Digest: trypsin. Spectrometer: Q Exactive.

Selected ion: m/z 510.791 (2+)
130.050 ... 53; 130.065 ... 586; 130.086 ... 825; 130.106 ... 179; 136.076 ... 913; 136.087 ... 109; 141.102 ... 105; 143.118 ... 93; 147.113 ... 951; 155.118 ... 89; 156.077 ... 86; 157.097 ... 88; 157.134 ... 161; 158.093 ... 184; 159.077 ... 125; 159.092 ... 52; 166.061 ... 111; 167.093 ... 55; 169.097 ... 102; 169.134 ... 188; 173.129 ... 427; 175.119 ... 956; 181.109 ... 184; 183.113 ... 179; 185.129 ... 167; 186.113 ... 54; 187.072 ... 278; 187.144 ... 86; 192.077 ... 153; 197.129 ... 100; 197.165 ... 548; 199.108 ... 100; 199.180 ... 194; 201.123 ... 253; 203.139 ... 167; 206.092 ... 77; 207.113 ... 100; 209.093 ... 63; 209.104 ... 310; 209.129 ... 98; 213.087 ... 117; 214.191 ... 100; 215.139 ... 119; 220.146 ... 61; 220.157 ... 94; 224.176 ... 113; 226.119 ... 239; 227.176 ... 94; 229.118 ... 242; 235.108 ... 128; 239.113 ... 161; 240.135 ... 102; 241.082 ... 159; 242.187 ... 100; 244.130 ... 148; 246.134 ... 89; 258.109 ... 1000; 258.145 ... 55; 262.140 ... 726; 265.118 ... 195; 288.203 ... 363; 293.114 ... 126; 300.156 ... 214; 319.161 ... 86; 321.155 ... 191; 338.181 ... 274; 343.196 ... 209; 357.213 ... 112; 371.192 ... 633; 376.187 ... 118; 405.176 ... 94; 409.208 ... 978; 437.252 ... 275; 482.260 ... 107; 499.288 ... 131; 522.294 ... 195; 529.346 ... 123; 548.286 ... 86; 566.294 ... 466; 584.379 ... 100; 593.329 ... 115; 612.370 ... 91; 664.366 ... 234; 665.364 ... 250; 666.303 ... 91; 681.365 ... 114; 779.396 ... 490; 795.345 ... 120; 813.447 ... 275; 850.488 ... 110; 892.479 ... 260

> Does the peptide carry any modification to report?
No, none to report.

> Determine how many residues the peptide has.
Residue count: 9.

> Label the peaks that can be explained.
147.113 = y1 +K; 262.140 = y2 +D; 409.208 = y3 +F; 522.294 = y4 +I; 593.329 = y5 +A; 664.366 = y6 +A; 779.396 = y7 +D; 892.479 = y8 +I; 242.187 = b2 +KI; 357.213 = b3 +D; 499.288 = b5 +AA; 612.370 = b6 +I; 130.086 = y1-NH3; 244.130 = y2-H2O; 224.176 = b2-H2O; 482.260 = b5-NH3; 214.191 = a2; 584.379 = a6; 258.109 = int DAA; 300.156 = int IDA; 371.192 = int IDAA; 376.187 = int IFD

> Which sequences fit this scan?
KIDAAIFDK (0.99)

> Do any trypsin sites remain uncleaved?
Missed sites: 1, after K1.

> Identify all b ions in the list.
b2, b3, b5 and b6.